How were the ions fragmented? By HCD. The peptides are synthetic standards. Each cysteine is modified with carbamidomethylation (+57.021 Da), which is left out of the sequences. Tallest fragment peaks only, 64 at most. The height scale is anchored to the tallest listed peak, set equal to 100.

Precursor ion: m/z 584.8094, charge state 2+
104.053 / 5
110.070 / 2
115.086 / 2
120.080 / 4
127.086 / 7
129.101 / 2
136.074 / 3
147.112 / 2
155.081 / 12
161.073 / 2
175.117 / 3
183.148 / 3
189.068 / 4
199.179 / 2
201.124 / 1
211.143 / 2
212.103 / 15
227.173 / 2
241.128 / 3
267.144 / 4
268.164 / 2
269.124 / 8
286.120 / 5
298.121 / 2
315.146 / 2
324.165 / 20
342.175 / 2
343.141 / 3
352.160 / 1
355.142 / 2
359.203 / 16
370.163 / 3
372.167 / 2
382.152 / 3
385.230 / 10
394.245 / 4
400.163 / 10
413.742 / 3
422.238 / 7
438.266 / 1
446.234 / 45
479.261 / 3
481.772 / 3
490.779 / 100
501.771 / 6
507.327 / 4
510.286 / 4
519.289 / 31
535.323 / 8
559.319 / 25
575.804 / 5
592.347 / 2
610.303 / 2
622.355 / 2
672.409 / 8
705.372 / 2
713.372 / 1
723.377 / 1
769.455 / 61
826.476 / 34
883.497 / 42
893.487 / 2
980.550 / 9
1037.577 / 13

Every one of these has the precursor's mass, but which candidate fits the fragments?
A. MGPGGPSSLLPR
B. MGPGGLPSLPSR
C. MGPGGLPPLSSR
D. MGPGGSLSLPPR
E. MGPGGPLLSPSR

It's E: MGPGGPLLSPSR. Matched b and y ions by option: 15 for A, 17 for B, 16 for C, 14 for D and 20 for E.

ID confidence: 99%
Assigned peaks:
490.779 y10++
769.455 y7
446.234 y4
883.497 y9
826.476 y8
519.289 y11++
559.319 y5
359.203 y3
212.103 internal GPG
1037.577 y11
155.081 internal GP
385.230 y7++
400.163 b5
980.550 y10
269.124 internal GPGG
535.323 internal PGGPLL
672.409 y6
127.086 internal GP-CO
422.238 internal PGGPL
104.053 imm M
286.120 b3
575.804 precursor-H2O++
189.068 b2
510.286 y11-H2O++
175.117 y1
413.742 y8++
481.772 y10-H2O++
343.141 b4
382.152 b5-H2O
183.148 internal PL-CO
268.164 internal GPL
342.175 y3-NH3
315.146 a4
610.303 b7
161.073 a2
227.173 internal LL
211.143 internal PL
199.179 internal LL-CO
705.372 b8-H2O
372.167 a5
723.377 b8
201.124 internal LS